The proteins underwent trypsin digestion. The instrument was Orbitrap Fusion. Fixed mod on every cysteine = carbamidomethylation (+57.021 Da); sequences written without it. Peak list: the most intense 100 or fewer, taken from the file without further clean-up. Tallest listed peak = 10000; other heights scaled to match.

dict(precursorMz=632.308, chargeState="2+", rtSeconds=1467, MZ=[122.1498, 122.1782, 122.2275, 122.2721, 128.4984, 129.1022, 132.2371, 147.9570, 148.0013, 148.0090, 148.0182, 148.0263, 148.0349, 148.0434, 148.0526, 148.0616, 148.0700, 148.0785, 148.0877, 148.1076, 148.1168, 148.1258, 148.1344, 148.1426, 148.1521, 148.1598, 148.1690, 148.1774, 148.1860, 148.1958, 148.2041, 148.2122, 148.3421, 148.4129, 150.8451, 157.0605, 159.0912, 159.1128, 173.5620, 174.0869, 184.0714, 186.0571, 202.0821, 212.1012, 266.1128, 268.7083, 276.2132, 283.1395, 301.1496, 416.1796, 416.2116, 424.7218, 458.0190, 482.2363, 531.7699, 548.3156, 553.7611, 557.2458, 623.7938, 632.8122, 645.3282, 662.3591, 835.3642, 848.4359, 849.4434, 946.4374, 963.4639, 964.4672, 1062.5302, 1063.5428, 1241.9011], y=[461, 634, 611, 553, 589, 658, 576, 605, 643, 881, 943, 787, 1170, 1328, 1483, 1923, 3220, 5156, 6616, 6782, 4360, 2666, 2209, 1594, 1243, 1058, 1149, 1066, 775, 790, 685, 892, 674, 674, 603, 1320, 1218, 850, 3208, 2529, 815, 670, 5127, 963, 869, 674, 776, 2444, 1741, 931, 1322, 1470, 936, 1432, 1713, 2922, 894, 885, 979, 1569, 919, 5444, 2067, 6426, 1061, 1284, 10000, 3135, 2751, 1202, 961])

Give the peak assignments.
mz,ion
548.32,y5
662.36,y6 +N
848.44,y7 +W
424.72,y7(2+)
963.46,y8 +D
482.24,y8(2+)
1062.53,y9 +V
531.77,y9(2+)
202.08,b2 +NS
301.15,b3 +V
416.18,b4 +D
129.10,y1-H2O
645.33,y6-NH3
416.21,y7-NH3(2+)
946.44,y8-NH3
184.07,b2-H2O
283.14,b3-H2O
174.09,a2
623.79,p-NH3(2+)
159.09,W immonium
849.44,y7+i
964.47,y8+i
1063.54,y9+i

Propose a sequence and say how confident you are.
{"NSVDWNGSTRK": 0.99}

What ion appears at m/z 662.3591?
The m/z 662.3591 peak is y6, meaning the last 6 residues (NGSTRK), charge 1+.

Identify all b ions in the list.
b2, b3 and b4.